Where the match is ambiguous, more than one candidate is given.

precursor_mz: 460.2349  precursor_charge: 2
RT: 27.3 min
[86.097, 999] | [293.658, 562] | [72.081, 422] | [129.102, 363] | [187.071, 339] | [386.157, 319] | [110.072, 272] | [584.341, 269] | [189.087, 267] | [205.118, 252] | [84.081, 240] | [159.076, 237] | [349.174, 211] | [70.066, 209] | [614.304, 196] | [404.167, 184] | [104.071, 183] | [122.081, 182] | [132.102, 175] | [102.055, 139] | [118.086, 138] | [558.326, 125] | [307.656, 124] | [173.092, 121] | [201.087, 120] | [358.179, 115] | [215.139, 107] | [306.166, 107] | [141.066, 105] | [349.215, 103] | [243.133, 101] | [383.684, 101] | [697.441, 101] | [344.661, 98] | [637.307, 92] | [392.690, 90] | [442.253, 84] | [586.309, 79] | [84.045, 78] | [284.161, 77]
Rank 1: HEHPITSV
Certainty: 99%
Competing matches: -
PTMs: none
Monoisotopic mass: 918.4559 Da
Error: -0.7 ppm
Explained intensity: 53%
Cleavages seen: 4 of 7
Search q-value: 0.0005
Organism: Homo sapiens
Observed mass: 918.455 Da
Stretches of unproven order: H1-H3, P4-I5
What each peak is:
* 70.07 = imm P
* 72.08 = imm V
* 84.05 = imm E-H2O
* 86.10 = imm L/I
* 102.06 = imm E
* 110.07 = imm H
* 118.09 = y1
* 189.09 = internal-TS
* 205.12 = y2
* 215.14 = internal-IT
* 306.17 = y3
* 307.66 = b5²⁺
* 349.17 = b6-H2O²⁺
* 358.18 = b6²⁺
* 386.16 = b3-H2O
* 392.69 = b7-H2O²⁺
* 404.17 = b3
* 586.31 = a5
* 614.30 = b5

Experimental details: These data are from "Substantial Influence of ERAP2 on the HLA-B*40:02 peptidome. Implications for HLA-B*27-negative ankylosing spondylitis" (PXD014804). Sample organism: Homo sapiens. Recorded for this sample: strain: HMy2.C1R transfected with HLA-B*40:02; material: B lymphoblastoid cells; extract: HLA class I-bound peptides (W6/32 immunoaffinity, acid elution). Enzyme field: none; sample not digested. Data were collected with HCD fragmentation on Q Exactive.